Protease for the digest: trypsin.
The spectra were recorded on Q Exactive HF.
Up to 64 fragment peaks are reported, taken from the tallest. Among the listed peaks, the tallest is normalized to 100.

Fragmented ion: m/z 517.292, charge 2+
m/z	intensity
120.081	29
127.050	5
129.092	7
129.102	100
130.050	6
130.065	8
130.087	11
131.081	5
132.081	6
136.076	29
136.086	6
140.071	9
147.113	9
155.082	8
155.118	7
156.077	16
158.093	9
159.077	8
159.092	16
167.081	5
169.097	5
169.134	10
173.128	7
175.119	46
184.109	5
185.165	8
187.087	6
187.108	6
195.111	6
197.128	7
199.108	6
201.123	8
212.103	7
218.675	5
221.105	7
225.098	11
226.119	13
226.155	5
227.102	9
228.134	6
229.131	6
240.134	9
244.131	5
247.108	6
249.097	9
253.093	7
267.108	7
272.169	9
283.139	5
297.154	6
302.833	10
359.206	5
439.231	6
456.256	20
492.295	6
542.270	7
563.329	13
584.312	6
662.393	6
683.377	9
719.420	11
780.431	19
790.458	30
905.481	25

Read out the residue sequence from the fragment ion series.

With m/z 517.292 and charge 2+, the precursor has a neutral mass of 1032.569 Da.

y ladder, starting at 19.018 for water plus a proton, read from the C-terminus:
y1 175.119: +156.101 = R
y? 492.295: +317.176 = an open gap
y? 563.329: +71.034 = A
y? 662.393: +99.064 = V
y? 719.420: +57.027 = G
y? 790.458: +71.038 = A
y? 905.481: +115.023 = D
The whole peptide (MH+) lies 128.10 above the last y ion, matching K

These singly charged ions give only part of the sequence: KDAGVA(317.176 Da)R.

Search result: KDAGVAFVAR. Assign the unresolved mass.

FVA weighs 317.174, for the gap of 317.176.
Peptide mass: 1032.572 Da (calculated).

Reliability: 0.99
Identified fragments:
Imm-F	120.081
y1-NH3	158.093
y1	175.119
b2-H2O	226.119
b2-NH3	227.102
int. AGV	228.134
y2-NH3	229.131
b2	244.131
b3-H2O	297.154
y4	492.295
y5	563.329
y6	662.393
y7	719.420
y8	790.458
y9	905.481